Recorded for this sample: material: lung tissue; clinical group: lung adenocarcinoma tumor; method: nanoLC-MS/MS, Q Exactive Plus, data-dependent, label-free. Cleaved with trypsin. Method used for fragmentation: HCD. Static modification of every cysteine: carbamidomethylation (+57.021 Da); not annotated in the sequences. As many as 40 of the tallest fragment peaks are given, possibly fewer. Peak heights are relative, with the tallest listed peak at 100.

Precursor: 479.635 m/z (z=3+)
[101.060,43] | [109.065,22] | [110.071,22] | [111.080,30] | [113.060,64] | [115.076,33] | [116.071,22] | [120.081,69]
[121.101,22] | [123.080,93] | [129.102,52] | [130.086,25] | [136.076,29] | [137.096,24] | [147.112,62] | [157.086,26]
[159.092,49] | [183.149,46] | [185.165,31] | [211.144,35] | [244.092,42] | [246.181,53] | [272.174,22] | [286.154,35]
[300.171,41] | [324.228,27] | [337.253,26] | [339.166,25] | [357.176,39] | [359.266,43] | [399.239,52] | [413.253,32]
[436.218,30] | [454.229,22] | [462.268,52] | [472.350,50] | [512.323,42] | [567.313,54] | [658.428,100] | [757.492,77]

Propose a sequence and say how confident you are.
ENLPLIVWLLVK
Certainty: very high, 99%

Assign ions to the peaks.
y1 +K (147.112), y2 +V (246.181), y3 +L (359.266), y4 +L (472.350), y5 +W (658.428), y6 +V (757.492), b2 +EN (244.092), b3 +L (357.176), b4 +P (454.229), b5 +L (567.313), y1-18 (129.102), y1-17 (130.086), b3-18 (339.166), b4-18 (436.218), LP-28 internal (183.149), LP internal (211.144), WL-28 internal (272.174), VW internal (286.154), WL internal (300.171), LPL internal (324.228), IVW internal (399.239), WLL internal (413.253), LIVW internal (512.323), immonium W (159.092)

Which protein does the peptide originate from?
Dolichol-phosphate mannosyltransferase subunit 1 (DPM1, O60762), residues 38 to 49.

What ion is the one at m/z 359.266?
m/z 359.266 = y3; the last 3 residues (LVK), charge 1+.

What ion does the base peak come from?
m/z 658.428 is due to y5, that is, the last 5 residues (WLLVK), charge 1+.